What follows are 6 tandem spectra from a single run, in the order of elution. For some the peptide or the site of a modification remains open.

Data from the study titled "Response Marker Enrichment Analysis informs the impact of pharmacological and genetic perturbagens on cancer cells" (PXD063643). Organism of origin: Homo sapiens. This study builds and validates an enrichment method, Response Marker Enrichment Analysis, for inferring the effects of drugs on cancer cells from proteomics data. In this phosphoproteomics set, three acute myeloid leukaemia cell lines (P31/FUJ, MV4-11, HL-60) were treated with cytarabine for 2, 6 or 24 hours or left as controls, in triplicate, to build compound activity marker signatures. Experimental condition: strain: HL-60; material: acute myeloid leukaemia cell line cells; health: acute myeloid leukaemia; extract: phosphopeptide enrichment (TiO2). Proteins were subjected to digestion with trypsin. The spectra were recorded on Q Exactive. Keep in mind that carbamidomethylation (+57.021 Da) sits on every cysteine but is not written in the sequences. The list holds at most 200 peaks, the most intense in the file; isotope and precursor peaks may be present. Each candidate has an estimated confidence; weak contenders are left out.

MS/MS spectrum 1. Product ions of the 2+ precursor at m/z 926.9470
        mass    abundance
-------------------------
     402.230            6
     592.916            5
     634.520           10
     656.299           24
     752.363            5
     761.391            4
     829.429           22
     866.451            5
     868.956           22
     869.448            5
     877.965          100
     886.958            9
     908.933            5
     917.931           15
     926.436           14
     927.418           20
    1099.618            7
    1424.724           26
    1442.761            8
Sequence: ETERAS(+79.97)PIKMDLAPSK, 80% / ET(+79.97)ERASPIKMDLAPSK, 10%
The fragments leave the site open.
From protein: Microtubule-associated protein 4 (MAP4, P27816)
Observed mass: 1851.879 Da
Interpreted peaks, taking the likeliest candidate: p-H3PO4++ 877.97, b(13)-H3PO4 1424.72, b(6)-H3PO4 656.30, p-H2O++ 917.93, y(10) 1099.62, y(4) 402.23, b(8)-H3PO4 866.45, y(7) 761.39

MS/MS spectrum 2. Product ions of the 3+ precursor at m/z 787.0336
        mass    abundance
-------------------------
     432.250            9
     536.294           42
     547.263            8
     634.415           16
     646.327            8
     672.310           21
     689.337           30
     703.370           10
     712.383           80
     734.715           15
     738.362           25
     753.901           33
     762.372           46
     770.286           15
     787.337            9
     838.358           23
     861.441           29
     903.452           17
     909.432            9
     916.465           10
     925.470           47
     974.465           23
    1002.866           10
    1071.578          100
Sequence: TPESQPDT(+79.97)PPGTPLVSQDEKR, 70% / T(+79.97)PESQPDTPPGTPLVSQDEKR, 10% / another sequence or form, 20%
The fragments leave the site open.
Observed mass: 2358.079 Da
Interpreted peaks, taking the likeliest candidate: y(9) 1071.58, y(13)++ 712.38, y(6) 762.37, y(9)++ 536.29, y(14)-H3PO4++ 753.90, y(7) 861.44, b(8)-H3PO4 838.36, y(13)-H2O++ 703.37, y(3) 432.25

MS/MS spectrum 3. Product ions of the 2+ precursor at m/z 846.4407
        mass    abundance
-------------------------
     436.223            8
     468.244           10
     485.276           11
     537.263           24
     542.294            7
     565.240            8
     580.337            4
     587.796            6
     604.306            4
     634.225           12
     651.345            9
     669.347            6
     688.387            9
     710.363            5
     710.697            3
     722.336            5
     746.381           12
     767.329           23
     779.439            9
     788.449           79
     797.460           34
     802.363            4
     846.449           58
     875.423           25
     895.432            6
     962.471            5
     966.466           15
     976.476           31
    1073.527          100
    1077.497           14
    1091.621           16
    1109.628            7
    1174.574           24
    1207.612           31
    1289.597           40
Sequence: SLGNILQAKPTSS(+79.97)PAK, 50% / SLGNILQAKPTS(+79.97)SPAK, 25% / SLGNILQAKPT(+79.97)SSPAK, 15%
The fragments leave the site open.
From protein: Treacle protein (TCOF1, Q13428)
Observed mass: 1690.867 Da
Interpreted peaks, taking the likeliest candidate: b(8) 797.46, y(11) 1207.61, y(7) 767.33, y(9) 966.47, y(10)-NH3 1077.50, y(14)++ 746.38, b(5) 485.28, b(5)-NH3 468.24, b(8)-H2O 779.44, y(11)-H3PO4 1109.63, y(7)-H3PO4 669.35, y(8) 895.43, y(11)++ 604.31, b(6)-H2O 580.34

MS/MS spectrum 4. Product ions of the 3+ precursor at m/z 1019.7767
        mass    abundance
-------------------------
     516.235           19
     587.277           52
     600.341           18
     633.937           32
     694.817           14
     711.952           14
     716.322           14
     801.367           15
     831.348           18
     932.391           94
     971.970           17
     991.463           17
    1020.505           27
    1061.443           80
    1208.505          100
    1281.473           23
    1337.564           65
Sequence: IKGSS(+79.97)PGIQDTLEAEDGAFETDEAPEDR, 65% / IKGS(+79.97)SPGIQDTLEAEDGAFETDEAPEDR, 15% / IKGSSPGIQDT(+79.97)LEAEDGAFETDEAPEDR, 5%
The fragments leave the site open.
From protein: WD repeat-containing protein 3 (WDR3, Q9UNX4)
Observed mass: 3056.308 Da
Interpreted peaks, taking the likeliest candidate: y(10) 1208.51, y(8) 932.39, y(9) 1061.44, y(5) 587.28, y(4) 516.24, y(7) 831.35, b(13)-H2O++ 694.82, y(6) 716.32

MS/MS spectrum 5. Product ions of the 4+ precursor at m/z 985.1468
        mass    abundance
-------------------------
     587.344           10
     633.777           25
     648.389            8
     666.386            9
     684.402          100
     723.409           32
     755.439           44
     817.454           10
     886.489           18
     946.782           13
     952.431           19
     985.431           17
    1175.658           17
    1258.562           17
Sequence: IDEPSTPYHSMM(+15.99)GDDEDACSDTEAT(+79.97)EAMAPDILAR, 10% / IDEPST(+79.97)PYHSMM(+15.99)GDDEDACSDTEATEAMAPDILAR, 10% / IDEPSTPYHSM(+15.99)MGDDEDACS(+79.97)DTEATEAMAPDILAR, 10% / IDEPSTPYHSMM(+15.99)GDDEDACS(+79.97)DTEATEAMAPDILAR, 10% / another sequence or form, 60%
The fragments leave the site open.
Observed mass: 3936.558 Da
Interpreted peaks, taking the likeliest candidate: y(6) 684.40, y(7) 755.44, y(18)-H3PO4++ 952.43, y(8) 886.49, b(11) 1258.56, y(5) 587.34, y(6)-H2O 666.39

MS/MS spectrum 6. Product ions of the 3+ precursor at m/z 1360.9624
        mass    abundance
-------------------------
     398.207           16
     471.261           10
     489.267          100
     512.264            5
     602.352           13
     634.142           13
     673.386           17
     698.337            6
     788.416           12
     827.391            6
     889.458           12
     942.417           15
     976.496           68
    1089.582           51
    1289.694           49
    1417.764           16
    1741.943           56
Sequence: FHINWEDNTEKLEDAES(+79.97)SNPNLQSLLSTDALPSASK, 45% / FHINWEDNT(+79.97)EKLEDAESSNPNLQSLLSTDALPSASK, 25% / FHINWEDNTEKLEDAESS(+79.97)NPNLQSLLSTDALPSASK, 20%
The fragments leave the site open.
From protein: Histone chaperone ASF1A (ASF1A, Q9Y294)
Observed mass: 4079.865 Da
Interpreted peaks, taking the likeliest candidate: y(5) 489.27, y(10) 976.50, y(17) 1741.94, y(11) 1089.58, y(13) 1289.69, y(7) 673.39, y(14) 1417.76, b(7) 942.42, y(6) 602.35, y(8) 788.42, y(9) 889.46, y(5)-H2O 471.26, b(5) 698.34, b(6) 827.39, b(4) 512.26